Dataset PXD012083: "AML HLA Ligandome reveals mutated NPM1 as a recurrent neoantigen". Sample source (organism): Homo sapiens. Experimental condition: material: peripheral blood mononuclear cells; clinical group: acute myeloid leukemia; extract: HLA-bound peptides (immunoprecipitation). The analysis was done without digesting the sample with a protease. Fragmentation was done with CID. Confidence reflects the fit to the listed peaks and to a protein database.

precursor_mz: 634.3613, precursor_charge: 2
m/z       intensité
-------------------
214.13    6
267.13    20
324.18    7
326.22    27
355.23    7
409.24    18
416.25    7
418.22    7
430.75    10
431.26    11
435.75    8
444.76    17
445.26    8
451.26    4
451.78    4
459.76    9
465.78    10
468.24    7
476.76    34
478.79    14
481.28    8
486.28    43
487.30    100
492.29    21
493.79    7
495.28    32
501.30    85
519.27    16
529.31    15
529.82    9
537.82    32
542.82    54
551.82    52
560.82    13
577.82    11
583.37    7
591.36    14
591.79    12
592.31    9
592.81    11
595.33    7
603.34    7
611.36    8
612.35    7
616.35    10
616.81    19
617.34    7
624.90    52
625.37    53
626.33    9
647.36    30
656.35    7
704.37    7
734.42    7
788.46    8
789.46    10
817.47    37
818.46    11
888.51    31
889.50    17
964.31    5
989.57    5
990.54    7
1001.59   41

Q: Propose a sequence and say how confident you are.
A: GRFGTKGLAITF, probability 0.99

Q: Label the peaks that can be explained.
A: y2 = 267.13 | y4 = 451.26 | b2 = 214.13 | b4 = 418.22 | b5 = 519.27 | b6 = 647.36 | b6^2 = 324.18 | b7 = 704.37 | b8 = 817.47 | b8^2 = 409.24 | b9 = 888.51 | b9^2 = 444.76 | b10 = 1001.59 | b10^2 = 501.30 | b11^2 = 551.82 | y6-H2O = 603.34 | y9-H2O = 889.50 | y9-H2O^2 = 445.26 | b9-H2O^2 = 435.75 | b10-H2O^2 = 492.29 | b11-H2O^2 = 542.82 | int GLAI = 355.23

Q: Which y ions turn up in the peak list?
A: y2 and y4.

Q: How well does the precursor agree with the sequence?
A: Compared with the calculated m/z (634.3615), the error amounts to -0.3 ppm.